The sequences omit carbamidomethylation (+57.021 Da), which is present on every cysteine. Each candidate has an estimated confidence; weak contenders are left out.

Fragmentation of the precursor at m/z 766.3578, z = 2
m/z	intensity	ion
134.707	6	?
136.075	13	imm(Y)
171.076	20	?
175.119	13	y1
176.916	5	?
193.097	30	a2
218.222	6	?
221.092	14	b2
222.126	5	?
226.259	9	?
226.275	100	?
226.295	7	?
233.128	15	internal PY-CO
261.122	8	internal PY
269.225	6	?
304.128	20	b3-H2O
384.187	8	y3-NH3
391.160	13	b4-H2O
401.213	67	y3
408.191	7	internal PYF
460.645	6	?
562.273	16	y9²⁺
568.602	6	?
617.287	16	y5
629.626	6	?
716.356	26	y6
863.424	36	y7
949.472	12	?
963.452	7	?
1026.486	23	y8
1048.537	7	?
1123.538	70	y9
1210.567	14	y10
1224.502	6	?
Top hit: GYTSPYFVTDPER
Confidence in the match: 0.99
Not ruled out: n/a
Calculated monoisotopic mass: 1530.6991 Da; Precursor mass error: +1.3 ppm; Explained intensity: 66%; Precursor neutral mass: 1530.701 Da; Order not fixed by the main ion series: G1-Y2, T9-D10, P11-E12

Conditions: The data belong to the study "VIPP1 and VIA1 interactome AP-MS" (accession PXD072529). Organisms in this study: Synechocystis sp. PCC 6803 and Chlamydomonas reinhardtii. Conditions of this sample: extract: co-immunoprecipitation eluate, in-gel trypsin digest. Cleaved with trypsin. Precursor fragmentation: HCD.